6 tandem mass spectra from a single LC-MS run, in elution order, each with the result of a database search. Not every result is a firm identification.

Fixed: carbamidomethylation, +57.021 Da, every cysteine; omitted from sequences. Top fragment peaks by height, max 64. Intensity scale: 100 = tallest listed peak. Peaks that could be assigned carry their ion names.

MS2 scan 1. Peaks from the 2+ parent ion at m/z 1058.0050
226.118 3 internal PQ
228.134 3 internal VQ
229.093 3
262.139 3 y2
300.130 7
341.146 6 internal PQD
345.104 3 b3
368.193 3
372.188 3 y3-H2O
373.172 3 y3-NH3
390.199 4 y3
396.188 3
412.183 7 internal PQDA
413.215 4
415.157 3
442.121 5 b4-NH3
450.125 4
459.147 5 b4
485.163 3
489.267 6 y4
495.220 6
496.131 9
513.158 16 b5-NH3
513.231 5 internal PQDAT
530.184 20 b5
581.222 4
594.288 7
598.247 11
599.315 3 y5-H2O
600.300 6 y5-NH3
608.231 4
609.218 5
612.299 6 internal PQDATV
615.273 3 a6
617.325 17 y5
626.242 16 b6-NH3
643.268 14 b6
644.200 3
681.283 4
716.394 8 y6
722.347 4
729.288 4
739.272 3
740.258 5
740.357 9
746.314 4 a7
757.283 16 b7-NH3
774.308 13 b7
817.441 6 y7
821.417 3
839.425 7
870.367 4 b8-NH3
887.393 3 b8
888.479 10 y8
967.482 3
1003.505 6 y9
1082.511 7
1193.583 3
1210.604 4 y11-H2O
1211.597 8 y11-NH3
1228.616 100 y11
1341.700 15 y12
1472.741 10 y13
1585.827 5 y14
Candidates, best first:
  NDN(+0.98)NALMIPQDATVQVQDK, 0.85
  N(+0.98)DNNALMIPQDATVQVQDK, 0.10
The fragments leave the site open.

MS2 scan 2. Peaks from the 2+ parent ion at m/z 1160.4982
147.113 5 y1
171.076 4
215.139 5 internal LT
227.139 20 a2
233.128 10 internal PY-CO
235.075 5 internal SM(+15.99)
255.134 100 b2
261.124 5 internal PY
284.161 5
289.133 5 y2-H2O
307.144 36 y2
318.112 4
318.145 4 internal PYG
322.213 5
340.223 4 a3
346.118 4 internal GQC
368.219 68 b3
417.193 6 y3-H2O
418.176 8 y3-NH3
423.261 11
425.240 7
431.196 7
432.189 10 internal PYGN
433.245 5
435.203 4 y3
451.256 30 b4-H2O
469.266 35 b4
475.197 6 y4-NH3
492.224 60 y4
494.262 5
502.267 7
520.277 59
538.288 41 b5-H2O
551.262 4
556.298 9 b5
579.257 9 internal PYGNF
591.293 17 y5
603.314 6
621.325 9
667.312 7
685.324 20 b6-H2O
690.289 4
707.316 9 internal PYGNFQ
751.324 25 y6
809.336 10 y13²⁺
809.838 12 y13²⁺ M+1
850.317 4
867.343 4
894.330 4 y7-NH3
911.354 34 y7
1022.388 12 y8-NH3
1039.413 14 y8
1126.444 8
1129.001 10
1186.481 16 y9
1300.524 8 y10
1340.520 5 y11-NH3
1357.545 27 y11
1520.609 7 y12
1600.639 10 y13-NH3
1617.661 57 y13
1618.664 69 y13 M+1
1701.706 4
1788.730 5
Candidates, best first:
  (+26.02)-LDLTSM(+15.99)PYGNFQCCVGQCK, 0.90

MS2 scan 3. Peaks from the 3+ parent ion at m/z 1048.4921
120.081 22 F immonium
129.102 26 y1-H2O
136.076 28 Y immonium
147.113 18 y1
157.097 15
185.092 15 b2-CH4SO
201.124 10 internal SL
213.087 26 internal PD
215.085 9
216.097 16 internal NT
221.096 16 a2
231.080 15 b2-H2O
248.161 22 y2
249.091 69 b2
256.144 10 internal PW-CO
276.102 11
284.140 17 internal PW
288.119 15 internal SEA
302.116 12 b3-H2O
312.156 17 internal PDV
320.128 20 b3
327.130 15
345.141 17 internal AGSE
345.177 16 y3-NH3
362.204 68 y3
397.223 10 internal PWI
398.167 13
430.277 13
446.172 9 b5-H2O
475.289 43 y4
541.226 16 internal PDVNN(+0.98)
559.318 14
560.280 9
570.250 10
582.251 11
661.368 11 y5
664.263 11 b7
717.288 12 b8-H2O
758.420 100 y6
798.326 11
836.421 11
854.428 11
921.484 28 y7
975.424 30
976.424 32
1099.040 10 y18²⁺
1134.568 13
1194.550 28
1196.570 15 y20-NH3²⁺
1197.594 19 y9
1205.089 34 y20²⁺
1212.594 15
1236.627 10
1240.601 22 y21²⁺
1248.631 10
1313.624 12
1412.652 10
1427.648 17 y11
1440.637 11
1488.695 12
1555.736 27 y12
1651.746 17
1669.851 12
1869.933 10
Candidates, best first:
  M(+15.99)TAGSEAAPDVNN(+0.98)SLIKDDFEYPWINTK, 0.40
  M(+15.99)TAGSEAAPDVN(+0.98)NSLIKDDFEYPWINTK, 0.40
The fragments leave the site open.

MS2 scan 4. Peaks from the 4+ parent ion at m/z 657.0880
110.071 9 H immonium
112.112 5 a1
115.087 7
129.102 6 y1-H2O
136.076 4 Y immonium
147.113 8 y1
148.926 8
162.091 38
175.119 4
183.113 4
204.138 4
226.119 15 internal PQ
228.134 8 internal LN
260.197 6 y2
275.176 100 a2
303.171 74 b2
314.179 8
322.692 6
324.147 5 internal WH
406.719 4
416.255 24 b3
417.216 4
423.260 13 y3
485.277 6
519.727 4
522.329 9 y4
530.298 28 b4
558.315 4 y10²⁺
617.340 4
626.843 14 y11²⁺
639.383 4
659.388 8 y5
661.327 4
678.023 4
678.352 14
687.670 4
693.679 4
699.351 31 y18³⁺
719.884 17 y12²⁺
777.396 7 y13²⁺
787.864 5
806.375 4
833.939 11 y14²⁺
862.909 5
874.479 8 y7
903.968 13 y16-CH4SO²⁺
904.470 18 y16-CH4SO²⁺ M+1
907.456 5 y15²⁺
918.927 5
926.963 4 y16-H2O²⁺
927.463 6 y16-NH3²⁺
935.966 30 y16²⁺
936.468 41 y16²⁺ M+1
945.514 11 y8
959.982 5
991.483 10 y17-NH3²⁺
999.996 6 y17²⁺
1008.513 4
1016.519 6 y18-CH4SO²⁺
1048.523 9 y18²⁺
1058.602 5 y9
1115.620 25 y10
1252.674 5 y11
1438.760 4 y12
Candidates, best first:
  (+26.02)-IYLNPQGM(+15.99)LDWHGLASQHVYLK, 0.85

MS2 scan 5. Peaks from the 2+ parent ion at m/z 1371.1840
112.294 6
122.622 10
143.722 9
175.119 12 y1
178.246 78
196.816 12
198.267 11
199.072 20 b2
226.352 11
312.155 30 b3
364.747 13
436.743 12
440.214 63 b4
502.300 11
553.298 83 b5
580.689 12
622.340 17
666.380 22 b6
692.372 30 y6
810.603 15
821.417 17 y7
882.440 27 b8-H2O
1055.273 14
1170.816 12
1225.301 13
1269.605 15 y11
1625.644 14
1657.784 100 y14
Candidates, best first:
  (+26.02)-DGLQLLSM(+15.99)AIPYQYVADEAPSYVR, 0.40

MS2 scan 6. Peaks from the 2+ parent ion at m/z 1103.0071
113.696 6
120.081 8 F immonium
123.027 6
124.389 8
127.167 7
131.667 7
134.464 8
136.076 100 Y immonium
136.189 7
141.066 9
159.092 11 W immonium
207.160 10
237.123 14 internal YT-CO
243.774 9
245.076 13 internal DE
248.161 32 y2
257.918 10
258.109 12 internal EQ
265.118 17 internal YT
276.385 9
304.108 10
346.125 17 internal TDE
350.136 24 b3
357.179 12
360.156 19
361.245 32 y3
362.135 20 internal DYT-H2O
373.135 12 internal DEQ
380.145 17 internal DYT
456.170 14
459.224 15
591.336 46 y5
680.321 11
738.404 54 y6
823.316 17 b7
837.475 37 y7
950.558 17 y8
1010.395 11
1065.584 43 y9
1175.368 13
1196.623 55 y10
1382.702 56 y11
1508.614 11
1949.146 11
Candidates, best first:
  ADYTDEQWMDIVFSE(+14.02)LTK, 0.90

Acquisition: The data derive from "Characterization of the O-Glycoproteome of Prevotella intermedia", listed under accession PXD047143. The sample analysed here came from Prevotella intermedia ATCC 25611 = DSM 20706. Sample details: strain: ATCC 25611. Peptides were produced with trypsin as the protease. The spectra were recorded on Orbitrap Fusion Lumos.